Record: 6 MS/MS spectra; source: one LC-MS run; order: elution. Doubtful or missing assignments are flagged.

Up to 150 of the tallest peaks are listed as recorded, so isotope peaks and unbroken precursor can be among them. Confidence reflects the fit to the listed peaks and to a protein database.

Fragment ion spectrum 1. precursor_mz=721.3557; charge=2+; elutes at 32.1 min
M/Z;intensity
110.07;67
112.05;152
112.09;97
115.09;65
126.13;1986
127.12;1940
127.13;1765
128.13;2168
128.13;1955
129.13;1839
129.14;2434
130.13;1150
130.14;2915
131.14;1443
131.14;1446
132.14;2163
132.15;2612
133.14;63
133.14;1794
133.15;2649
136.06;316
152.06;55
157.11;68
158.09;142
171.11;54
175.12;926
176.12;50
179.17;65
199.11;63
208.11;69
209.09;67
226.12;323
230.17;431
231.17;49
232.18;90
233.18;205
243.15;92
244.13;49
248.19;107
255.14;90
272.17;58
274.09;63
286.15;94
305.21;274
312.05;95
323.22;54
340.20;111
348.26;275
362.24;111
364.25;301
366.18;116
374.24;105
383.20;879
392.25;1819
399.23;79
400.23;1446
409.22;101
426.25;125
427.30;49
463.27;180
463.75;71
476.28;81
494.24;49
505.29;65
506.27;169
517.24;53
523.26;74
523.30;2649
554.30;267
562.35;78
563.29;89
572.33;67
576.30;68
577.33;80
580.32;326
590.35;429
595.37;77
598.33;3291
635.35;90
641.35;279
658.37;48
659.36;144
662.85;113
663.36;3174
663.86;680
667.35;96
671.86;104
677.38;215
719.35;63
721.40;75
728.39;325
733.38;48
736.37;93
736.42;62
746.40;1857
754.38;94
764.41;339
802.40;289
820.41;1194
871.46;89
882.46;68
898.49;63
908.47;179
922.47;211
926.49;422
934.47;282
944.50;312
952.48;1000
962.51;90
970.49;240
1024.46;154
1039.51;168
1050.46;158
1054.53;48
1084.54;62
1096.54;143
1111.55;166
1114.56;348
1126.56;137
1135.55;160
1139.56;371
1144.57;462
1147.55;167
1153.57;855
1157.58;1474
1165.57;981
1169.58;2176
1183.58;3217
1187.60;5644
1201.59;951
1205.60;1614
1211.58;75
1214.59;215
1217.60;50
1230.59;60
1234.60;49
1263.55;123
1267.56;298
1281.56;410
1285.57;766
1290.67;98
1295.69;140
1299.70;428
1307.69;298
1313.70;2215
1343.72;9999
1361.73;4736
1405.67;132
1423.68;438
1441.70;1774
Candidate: [TMTpro]-SPTSS[Phospho]PTPQR, probability 95%
Peak labels: R-NH3 immonium at 112.09, reporter ion at 126.13, reporter ion at 127.12, reporter ion at 127.13, reporter ion at 128.13, reporter ion at 128.13, reporter ion at 129.13, reporter ion at 129.14, reporter ion at 130.13, reporter ion at 130.14, reporter ion at 131.14, reporter ion at 131.14, reporter ion at 132.14, reporter ion at 132.15, reporter ion at 133.14, reporter ion at 133.14, reporter ion at 133.15, y_1-H2O+ at 157.11, y_1-NH3+ at 158.09, y_1+ at 175.12, y_1+ isotope at 176.12, y_2-NH3+ at 286.15, cleaved tag at 305.21, a_1+ at 364.25, y_3-NH3+ at 383.20, b_1+ at 392.25, y_3+ at 400.23, a_3+ at 562.35, b_3-H2O+ at 572.33, y_5-H2O+ at 580.32, b_3+ at 590.35, y_5+ at 598.33, b_4-H2O+ at 659.36, y_6-H3PO4+ at 667.35, b_4+ at 677.38, b_5-H3PO4+ at 746.40, y_7-H3PO4+ at 754.38, b_7-H3PO4+ at 944.50, y_9-H3PO4+ at 952.48, b_7-H2O+ at 1024.46, y_9+ at 1050.46, precursor+ at 1441.70

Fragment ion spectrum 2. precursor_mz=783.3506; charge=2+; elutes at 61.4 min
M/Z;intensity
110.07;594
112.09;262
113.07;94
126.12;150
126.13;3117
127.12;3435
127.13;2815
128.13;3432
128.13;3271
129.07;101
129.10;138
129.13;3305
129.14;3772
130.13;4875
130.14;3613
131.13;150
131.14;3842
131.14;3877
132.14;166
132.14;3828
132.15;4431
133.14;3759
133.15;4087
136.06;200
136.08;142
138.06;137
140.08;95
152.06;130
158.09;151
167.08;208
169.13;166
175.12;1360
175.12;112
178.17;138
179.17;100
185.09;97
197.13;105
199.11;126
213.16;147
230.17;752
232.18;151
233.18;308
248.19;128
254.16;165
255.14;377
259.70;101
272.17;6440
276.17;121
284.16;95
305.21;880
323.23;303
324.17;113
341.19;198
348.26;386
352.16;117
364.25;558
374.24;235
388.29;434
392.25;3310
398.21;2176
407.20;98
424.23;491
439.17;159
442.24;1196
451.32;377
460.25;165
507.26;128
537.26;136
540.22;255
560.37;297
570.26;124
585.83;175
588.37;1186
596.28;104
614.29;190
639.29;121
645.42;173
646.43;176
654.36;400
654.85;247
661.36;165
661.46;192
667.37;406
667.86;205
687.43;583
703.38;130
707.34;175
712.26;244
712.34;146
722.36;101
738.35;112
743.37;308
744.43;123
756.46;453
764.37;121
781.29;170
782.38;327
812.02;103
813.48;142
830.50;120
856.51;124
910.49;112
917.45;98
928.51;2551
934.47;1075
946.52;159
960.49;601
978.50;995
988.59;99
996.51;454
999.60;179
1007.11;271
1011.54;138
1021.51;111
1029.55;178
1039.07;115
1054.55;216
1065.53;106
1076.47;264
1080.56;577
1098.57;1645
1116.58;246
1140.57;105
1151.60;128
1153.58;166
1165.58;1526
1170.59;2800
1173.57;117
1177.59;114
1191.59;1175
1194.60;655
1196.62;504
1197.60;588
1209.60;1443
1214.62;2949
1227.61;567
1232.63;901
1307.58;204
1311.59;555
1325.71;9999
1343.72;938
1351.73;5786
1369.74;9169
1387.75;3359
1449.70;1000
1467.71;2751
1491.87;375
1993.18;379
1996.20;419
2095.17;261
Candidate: [TMTpro]-SPVVS[Phospho]GDTS[Phospho]PR, probability 99%
Peak labels: R-NH3 immonium at 112.09, reporter ion at 126.12, reporter ion at 126.13, reporter ion at 127.12, reporter ion at 127.13, reporter ion at 128.13, reporter ion at 128.13, reporter ion at 129.13, reporter ion at 129.14, reporter ion at 130.13, reporter ion at 130.14, reporter ion at 131.13, reporter ion at 131.14, reporter ion at 131.14, reporter ion at 132.14, reporter ion at 132.14, reporter ion at 132.15, reporter ion at 133.14, reporter ion at 133.15, y_1-NH3+ at 158.09, y_1+ at 175.12, y_2-H2O+ at 254.16, y_2-NH3+ at 255.14, y_2+ at 272.17, cleaved tag at 305.21, y_3-H3PO4+ at 341.19, a_1+ at 364.25, b_1+ at 392.25, y_3+ at 439.17, y_4-H3PO4+ at 442.24, y_4+ at 540.22, a_3+ at 560.37, b_3+ at 588.37, y_6-H3PO4+ at 614.29, b_4+ at 687.43, y_6+ at 712.26, b_5-H3PO4+ at 756.46, y_7-H3PO4+ at 781.29, b_6-H3PO4+ at 813.48, b_7-H3PO4+ at 928.51, b_8-H3PO4+ at 1029.55, y_10-H3PO4+ at 1076.47

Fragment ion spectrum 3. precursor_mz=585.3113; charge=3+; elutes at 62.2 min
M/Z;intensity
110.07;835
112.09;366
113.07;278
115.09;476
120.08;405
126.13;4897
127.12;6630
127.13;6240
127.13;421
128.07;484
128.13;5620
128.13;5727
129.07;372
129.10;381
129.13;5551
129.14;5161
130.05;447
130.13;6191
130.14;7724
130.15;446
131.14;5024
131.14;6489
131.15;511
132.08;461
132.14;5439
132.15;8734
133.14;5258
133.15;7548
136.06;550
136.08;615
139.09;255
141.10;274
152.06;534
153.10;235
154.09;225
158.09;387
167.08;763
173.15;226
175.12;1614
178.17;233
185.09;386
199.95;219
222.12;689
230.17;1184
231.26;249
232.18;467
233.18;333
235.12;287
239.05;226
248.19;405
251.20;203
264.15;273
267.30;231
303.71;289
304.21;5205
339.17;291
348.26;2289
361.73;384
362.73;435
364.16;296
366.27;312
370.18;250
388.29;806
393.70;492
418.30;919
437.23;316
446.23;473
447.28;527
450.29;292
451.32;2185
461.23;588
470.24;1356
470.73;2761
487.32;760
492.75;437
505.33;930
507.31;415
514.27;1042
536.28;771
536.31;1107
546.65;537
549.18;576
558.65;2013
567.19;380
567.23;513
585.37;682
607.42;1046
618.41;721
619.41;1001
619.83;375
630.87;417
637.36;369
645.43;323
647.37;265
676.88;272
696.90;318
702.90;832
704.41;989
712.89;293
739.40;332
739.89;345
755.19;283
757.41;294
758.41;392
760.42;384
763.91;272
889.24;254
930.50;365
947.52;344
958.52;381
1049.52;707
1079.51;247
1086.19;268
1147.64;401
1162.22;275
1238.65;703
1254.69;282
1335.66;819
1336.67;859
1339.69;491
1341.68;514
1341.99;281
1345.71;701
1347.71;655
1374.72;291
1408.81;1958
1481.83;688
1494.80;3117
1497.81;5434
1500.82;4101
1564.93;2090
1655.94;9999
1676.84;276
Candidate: [TMTpro]-ISIC[Carbamidomethyl]SS[Phospho]DK[TMTpro]R, probability 50%; or [TMTpro]-ISIC[Carbamidomethyl]S[Phospho]SDK[TMTpro]R, probability 45%
Peak labels (top candidate): R-NH3 immonium at 112.09, reporter ion at 126.13, reporter ion at 127.12, reporter ion at 127.13, reporter ion at 127.13, reporter ion at 128.13, reporter ion at 128.13, reporter ion at 129.13, reporter ion at 129.14, reporter ion at 130.13, reporter ion at 130.14, reporter ion at 130.15, reporter ion at 131.14, reporter ion at 131.14, reporter ion at 131.15, reporter ion at 132.14, reporter ion at 132.15, reporter ion at 133.14, reporter ion at 133.15, y_1-NH3+ at 158.09, y_1+ at 175.12, y_2++ at 304.21, y_3++ at 361.73, b_1+ at 418.30, b_2-H2O+ at 487.32, b_2+ at 505.33, y_2+ at 607.42, b_3+ at 618.41, y_8-H3PO4++ at 619.83, b_7-H3PO4+ at 1049.52, y_8-H3PO4+ at 1238.65, b_8-H3PO4+ at 1481.83

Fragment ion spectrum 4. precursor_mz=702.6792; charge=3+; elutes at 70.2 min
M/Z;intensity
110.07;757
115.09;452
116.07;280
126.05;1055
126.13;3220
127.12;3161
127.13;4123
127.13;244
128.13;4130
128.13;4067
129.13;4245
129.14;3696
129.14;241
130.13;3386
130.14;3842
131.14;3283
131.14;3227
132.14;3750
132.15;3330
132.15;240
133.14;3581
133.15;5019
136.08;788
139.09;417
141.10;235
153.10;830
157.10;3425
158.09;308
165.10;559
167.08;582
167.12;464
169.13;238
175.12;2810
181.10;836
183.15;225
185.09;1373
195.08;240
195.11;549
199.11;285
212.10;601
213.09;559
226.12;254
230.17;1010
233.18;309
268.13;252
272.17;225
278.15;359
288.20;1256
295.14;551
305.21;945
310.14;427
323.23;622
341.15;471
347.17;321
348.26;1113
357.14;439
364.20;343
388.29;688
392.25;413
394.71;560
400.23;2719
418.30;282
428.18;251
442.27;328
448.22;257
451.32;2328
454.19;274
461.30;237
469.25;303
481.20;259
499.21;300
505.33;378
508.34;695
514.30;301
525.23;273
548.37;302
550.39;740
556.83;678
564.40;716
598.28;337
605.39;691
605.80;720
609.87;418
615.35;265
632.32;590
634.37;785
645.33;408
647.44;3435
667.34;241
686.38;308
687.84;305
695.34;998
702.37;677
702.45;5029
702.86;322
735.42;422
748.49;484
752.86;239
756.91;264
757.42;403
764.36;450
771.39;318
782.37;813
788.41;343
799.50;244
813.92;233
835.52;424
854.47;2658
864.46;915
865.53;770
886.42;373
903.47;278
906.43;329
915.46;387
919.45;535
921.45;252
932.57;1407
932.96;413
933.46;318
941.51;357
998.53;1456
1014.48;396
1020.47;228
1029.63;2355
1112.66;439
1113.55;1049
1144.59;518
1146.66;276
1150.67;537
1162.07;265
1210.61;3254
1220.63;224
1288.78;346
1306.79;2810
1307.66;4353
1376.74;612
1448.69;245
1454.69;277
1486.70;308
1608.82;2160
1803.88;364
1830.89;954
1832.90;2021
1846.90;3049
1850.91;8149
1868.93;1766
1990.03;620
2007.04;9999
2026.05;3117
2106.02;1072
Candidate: [TMTpro]-SLETELQDRYS[Phospho]PQR, probability 90%
Peak labels: reporter ion at 126.13, reporter ion at 127.12, reporter ion at 127.13, reporter ion at 127.13, reporter ion at 128.13, reporter ion at 128.13, reporter ion at 129.13, reporter ion at 129.14, reporter ion at 129.14, reporter ion at 130.13, reporter ion at 130.14, reporter ion at 131.14, reporter ion at 131.14, reporter ion at 132.14, reporter ion at 132.15, reporter ion at 132.15, reporter ion at 133.14, reporter ion at 133.15, Y immonium at 136.08, y_1-NH3+ at 158.09, y_1+ at 175.12, cleaved tag at 305.21, y_5-NH3++ at 357.14, b_1+ at 392.25, y_6-H3PO4++ at 394.71, y_3+ at 400.23, y_4-H3PO4+ at 469.25, b_2+ at 505.33, y_5-H3PO4+ at 632.32, b_3+ at 634.37, y_11-H3PO4++ at 687.84, b_4+ at 735.42, y_6-H3PO4+ at 788.41, b_5+ at 864.46, y_9-H3PO4+ at 1144.59, b_8+ at 1220.63, b_9+ at 1376.74, b_11-H3PO4+ at 1608.82, precursor+ at 2106.02

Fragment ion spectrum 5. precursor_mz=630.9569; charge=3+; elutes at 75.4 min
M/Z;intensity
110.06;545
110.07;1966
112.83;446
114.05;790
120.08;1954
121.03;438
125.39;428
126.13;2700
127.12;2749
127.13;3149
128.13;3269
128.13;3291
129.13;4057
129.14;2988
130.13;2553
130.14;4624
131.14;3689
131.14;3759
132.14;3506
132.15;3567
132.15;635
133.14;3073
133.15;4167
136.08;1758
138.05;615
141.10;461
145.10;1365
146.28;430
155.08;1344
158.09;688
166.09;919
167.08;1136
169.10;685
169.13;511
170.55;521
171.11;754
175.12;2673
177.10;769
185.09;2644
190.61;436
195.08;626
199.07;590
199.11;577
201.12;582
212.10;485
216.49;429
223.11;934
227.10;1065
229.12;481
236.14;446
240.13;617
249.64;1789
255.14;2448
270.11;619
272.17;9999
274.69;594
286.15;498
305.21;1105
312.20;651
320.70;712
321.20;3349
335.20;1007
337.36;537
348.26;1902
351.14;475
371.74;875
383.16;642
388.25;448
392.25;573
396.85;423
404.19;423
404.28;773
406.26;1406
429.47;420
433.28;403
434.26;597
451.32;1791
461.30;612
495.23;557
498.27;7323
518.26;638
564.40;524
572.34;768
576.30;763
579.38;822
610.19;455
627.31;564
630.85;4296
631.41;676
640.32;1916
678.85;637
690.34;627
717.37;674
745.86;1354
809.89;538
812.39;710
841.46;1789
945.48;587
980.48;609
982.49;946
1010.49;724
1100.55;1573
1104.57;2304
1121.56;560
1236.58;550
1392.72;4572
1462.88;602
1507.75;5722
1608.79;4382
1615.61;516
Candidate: [Acetyl]-AATDLERIS[Phospho]NAEPEPR, probability 99%
Peak labels: b_1+ at 114.05, reporter ion at 126.13, reporter ion at 127.12, reporter ion at 127.13, reporter ion at 128.13, reporter ion at 128.13, reporter ion at 129.13, reporter ion at 129.14, reporter ion at 130.13, reporter ion at 130.14, reporter ion at 131.14, reporter ion at 131.14, reporter ion at 132.14, reporter ion at 132.15, reporter ion at 132.15, reporter ion at 133.14, reporter ion at 133.15, y_1-NH3+ at 158.09, b_2-H2O+ at 167.08, y_1+ at 175.12, b_2+ at 185.09, int(EP-CO) at 199.11, int(DL-CO) at 201.12, int(EP) at 227.10, int(DL) at 229.12, y_4++ at 249.64, y_2-NH3+ at 255.14, y_2+ at 272.17, int(ER) at 286.15, b_4-H2O+ at 383.16, y_4+ at 498.27, y_5+ at 627.31, y_11-H3PO4++ at 640.32, b_15-H3PO4++ at 809.89, y_7+ at 812.39, y_12-H3PO4+ at 1392.72, y_13-H3PO4+ at 1507.75, y_14-H3PO4+ at 1608.79

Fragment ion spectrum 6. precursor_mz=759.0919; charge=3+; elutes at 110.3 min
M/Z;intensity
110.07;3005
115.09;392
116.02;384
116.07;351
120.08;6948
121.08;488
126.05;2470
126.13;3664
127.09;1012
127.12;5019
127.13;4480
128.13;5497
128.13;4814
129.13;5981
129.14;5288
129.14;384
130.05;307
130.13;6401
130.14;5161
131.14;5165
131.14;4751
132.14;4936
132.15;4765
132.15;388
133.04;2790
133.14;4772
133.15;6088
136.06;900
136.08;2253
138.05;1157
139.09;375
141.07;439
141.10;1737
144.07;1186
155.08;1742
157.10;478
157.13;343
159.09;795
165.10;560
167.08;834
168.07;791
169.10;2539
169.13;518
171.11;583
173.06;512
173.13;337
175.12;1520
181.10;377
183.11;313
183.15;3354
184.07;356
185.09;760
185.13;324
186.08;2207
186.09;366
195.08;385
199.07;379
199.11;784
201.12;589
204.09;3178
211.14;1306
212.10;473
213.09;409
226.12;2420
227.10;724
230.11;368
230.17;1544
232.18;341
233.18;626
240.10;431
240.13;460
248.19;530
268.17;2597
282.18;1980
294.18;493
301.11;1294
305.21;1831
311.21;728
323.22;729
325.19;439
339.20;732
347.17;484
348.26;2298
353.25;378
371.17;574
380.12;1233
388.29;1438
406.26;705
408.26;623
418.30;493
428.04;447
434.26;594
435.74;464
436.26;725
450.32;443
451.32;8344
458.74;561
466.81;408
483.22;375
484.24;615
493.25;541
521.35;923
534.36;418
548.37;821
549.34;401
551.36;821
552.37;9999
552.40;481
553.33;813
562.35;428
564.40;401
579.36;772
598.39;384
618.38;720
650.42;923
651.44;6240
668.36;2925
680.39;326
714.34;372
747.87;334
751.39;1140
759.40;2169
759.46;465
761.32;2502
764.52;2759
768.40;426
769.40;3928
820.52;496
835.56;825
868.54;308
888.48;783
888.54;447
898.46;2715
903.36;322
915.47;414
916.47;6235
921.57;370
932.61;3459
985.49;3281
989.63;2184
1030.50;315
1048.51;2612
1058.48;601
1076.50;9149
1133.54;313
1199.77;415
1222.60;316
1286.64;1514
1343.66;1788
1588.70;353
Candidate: [TMTpro]-TFDTFC[Carbamidomethyl]PLGPALVTK[TMTpro], probability 99%
Peak labels: F immonium at 120.08, F immonium isotope at 121.08, reporter ion at 126.13, int(GP-CO) at 127.09, reporter ion at 127.12, reporter ion at 127.13, reporter ion at 128.13, reporter ion at 128.13, reporter ion at 129.13, reporter ion at 129.14, reporter ion at 129.14, reporter ion at 130.13, reporter ion at 130.14, reporter ion at 131.14, reporter ion at 131.14, reporter ion at 132.14, reporter ion at 132.15, reporter ion at 132.15, C(cam) immonium at 133.04, reporter ion at 133.14, reporter ion at 133.15, int(PA-CO) at 141.10, int(GP) at 155.08, int(AL-CO) at 157.13, int(PA) at 169.10, int(LG) at 171.11, int(VT-CO) at 173.13, int(VT-H2O) at 183.11, int(PL-CO) at 183.15, int(AL) at 185.13, int(VT) at 201.12, int(PL) at 211.14, int(GPA) at 226.12, int(PLG) at 268.17, int(PAL) at 282.18, cleaved tag at 305.21, int(LGPA) at 339.20, int(C[Carbamidomethyl]PL) at 371.17, b_1+ at 406.26, int(PLGPA) at 436.26, y_1+ at 451.32, y_6++ at 466.81, y_2-H2O+ at 534.36, int(PLGPAL) at 549.34, y_2+ at 552.37, b_2+ at 553.33, y_3+ at 651.44, b_3+ at 668.36, b_4-H2O+ at 751.39, y_4+ at 764.52, b_4+ at 769.40, y_5+ at 835.56, a_5+ at 888.48, b_5-H2O+ at 898.46, b_5+ at 916.47, y_6+ at 932.61, y_7+ at 989.63, a_6+ at 1048.51, b_6+ at 1076.50, y_9+ at 1199.77, b_8+ at 1286.64, b_9+ at 1343.66

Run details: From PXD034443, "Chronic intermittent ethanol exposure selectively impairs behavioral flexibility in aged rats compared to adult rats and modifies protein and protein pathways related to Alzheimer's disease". The sample under study is from Rattus norvegicus. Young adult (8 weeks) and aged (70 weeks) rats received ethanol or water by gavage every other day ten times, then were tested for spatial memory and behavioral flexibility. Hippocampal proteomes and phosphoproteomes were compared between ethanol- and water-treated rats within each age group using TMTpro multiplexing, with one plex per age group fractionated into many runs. The sample: material: hippocampus; time: aged (70 weeks old at start); extract: phosphopeptide enrichment; tmt mix: ethanol gavage and water gavage rats; fraction: 4. Cleaved with trypsin. For these measurements the instrument was Q Exactive HF.